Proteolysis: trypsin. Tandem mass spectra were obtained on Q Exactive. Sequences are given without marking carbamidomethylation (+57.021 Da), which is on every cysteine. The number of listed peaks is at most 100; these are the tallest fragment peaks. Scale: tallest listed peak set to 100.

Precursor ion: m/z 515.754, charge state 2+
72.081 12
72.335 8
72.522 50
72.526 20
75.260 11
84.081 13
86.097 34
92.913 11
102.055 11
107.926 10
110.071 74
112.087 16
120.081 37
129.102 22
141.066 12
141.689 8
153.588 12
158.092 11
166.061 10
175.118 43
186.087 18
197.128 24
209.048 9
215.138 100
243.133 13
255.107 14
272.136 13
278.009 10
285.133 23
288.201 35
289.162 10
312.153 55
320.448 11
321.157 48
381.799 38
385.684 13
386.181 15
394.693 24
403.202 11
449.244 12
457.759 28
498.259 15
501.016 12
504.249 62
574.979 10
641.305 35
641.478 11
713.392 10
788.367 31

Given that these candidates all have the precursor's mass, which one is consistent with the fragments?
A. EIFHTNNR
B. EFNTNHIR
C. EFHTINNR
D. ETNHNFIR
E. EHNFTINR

EIFHTNNR, choice A. Matched ions (b and y): 9 for A, 2 for B, 3 for C, 2 for D and 2 for E.

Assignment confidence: 99%
Fragment annotation: 86.10 (immonium L/I) | 102.06 (a1) | 110.07 (immonium H) | 112.09 (immonium R-NH3) | 120.08 (immonium F) | 158.09 (y1-NH3) | 175.12 (y1) | 215.14 (a2) | 243.13 (b2) | 272.14 (y2-NH3) | 285.13 (internal-FH) | 289.16 (y2) | 312.15 (y5-H2O++) | 321.16 (y5++) | 385.68 (y6-H2O++) | 386.18 (y3-NH3) | 394.69 (y6++) | 403.20 (y3) | 504.25 (y4) | 641.31 (y5) | 788.37 (y6)